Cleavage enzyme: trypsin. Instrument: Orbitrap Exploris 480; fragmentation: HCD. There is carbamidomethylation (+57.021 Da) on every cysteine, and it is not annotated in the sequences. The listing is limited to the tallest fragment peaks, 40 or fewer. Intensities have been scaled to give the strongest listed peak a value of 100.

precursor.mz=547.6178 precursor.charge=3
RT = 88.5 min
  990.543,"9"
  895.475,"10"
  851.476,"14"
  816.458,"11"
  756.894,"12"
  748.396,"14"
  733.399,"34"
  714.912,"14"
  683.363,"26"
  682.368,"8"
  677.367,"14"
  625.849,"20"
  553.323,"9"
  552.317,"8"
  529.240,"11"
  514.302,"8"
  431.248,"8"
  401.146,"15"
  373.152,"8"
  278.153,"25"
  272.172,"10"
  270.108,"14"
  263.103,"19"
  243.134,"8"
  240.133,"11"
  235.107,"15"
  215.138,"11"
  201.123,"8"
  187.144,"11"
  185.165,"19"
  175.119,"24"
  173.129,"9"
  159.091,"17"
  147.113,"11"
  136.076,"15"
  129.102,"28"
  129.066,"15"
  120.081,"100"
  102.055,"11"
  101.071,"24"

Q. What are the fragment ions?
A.
- y1, 175.119
- y6, 733.399
- y7²⁺, 431.248
- y8, 990.543
- y9²⁺, 552.317
- y10²⁺, 625.849
- y11²⁺, 683.363
- y12²⁺, 756.894
- b2, 129.066
- b4-H2O, 373.152
- a2, 101.071
- internal-IE-CO, 215.138
- internal-FD-CO, 235.107
- internal-IE, 243.134
- internal-FD, 263.103
- immonium E, 102.055
- immonium F, 120.081

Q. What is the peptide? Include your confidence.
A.
* GAFDFIEKPFKADR - 0.99

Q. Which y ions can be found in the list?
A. y1, y6, y7, y8, y9, y10, y11 and y12.

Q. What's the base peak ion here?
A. It is immonium F at m/z 120.081: the immonium ion of phenylalanine.

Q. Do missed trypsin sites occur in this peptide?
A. 1, C-terminal to K11.

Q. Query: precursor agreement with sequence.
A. We calculate m/z 547.6192, so the error is -2.6 ppm.